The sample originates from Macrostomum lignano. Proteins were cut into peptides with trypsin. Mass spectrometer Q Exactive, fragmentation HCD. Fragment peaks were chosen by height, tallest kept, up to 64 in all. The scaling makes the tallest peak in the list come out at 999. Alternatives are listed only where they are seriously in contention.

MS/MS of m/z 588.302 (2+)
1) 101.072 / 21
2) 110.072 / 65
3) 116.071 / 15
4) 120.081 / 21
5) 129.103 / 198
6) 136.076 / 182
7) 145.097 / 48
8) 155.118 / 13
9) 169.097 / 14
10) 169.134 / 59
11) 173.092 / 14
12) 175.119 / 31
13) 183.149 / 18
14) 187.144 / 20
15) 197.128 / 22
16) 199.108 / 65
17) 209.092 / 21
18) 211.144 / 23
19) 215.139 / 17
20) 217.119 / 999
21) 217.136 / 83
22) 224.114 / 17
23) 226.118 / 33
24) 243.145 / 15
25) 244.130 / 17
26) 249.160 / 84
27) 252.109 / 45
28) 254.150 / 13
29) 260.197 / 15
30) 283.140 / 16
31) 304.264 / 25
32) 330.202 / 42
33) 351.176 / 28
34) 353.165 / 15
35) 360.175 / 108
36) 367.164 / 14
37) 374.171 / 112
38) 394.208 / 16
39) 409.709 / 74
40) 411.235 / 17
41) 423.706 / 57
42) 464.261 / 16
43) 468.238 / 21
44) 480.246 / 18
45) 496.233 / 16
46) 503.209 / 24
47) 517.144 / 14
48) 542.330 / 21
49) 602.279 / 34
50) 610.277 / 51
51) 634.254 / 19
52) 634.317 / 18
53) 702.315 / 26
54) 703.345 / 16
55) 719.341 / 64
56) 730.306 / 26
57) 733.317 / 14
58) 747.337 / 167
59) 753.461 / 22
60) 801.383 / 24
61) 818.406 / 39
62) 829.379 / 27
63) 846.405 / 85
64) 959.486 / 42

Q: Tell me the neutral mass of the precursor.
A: From (m/z − 1.00728) × 2 we get 1174.589 Da.

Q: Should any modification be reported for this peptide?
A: No modification to report.

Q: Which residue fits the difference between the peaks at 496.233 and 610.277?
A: The observed gap, 114.044, agrees with the residue mass of asparagine (N), 114.043.

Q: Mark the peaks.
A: {"y2 +PT": 217.119, "y3 +L": 330.202, "b4": 496.233, "b5 +N": 610.277, "b6 +H": 747.337, "b6++": 374.171, "b7 +V": 846.405, "b7++": 423.706, "b8 +L": 959.486, "b8++": 480.246, "y2-H2O": 199.108, "b6-NH3": 730.306, "b7-NH3": 829.379, "a2": 217.136, "a4": 468.238, "a6": 719.341, "a7": 818.406, "internal LP-CO": 183.149, "internal LP": 211.144, "internal NH-CO": 224.114, "internal NH": 252.109, "internal NHV": 351.176, "internal NHVL": 464.261, "internal NHNH": 503.209, "immonium H": 110.072}

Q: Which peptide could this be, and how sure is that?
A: IMNHNHVLPT
Estimated probability: 0.98
Close rivals: none close

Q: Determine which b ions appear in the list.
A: b4, b5, b6, b7 and b8.